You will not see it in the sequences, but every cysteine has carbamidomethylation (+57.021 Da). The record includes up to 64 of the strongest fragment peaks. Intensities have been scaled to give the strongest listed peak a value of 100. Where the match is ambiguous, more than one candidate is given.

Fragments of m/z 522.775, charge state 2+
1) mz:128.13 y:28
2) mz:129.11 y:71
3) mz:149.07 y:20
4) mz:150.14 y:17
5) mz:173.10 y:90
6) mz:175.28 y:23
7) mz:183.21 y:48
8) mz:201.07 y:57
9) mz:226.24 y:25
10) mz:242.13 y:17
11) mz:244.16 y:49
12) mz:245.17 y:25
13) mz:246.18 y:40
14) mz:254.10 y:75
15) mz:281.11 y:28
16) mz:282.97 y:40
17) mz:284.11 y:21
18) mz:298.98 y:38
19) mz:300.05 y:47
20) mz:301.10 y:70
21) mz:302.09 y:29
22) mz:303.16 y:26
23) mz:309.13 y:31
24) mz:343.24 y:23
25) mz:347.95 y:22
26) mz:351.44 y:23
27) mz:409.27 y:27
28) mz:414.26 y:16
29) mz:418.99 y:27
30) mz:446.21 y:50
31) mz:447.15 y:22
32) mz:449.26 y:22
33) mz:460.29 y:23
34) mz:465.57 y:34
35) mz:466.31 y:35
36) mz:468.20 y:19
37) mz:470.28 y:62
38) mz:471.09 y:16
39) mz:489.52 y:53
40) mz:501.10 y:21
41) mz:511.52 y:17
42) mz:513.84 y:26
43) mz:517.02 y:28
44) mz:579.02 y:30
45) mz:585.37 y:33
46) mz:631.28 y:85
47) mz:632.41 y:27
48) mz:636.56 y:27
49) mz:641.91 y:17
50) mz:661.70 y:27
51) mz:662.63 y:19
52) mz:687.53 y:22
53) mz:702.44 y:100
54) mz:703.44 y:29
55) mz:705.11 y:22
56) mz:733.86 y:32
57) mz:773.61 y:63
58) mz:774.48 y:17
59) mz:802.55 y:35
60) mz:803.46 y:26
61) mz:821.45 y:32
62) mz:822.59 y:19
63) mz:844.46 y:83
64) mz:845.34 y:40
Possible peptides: {"VTAAANAAEAR": 0.99}
Mods: none
Molecular formula: C42H73N15O16
Calculated monoisotopic mass: 1043.5360 Da
Matched intensity: 42%
Annotation:
702.44 → y7
173.10 → a2
631.28 → y6
844.46 → y9
254.10 → b3-H2O
773.61 → y8
201.07 → b2
446.21 → y4
244.16 → a3
183.21 → b2-H2O
845.34 → y9 13C
246.18 → y2
703.44 → y7 13C
632.41 → y6 13C
513.84 → p-H2O²⁺
175.28 → y1
343.24 → b4
774.48 → y8 13C
414.26 → b5

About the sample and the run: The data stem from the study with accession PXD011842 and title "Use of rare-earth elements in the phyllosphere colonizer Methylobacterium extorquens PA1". Source organism: Methylorubrum extorquens PA1. The study examines how rare-earth elements such as La3+ regulate methanol dehydrogenases and other proteins in the phyllosphere bacterium Methylobacterium extorquens PA1. Proteomes of bacteria recovered from Arabidopsis thaliana leaves (in planta) were compared with those of bacteria grown on plates, and La3+-regulated proteins were identified in defined media. Recorded for this sample: strain: PA1; material: bacterial cells. Proteolysis was carried out with trypsin. Data were collected with HCD fragmentation on Orbitrap Fusion. MS2 resolution: low (0.5 m/z tolerance).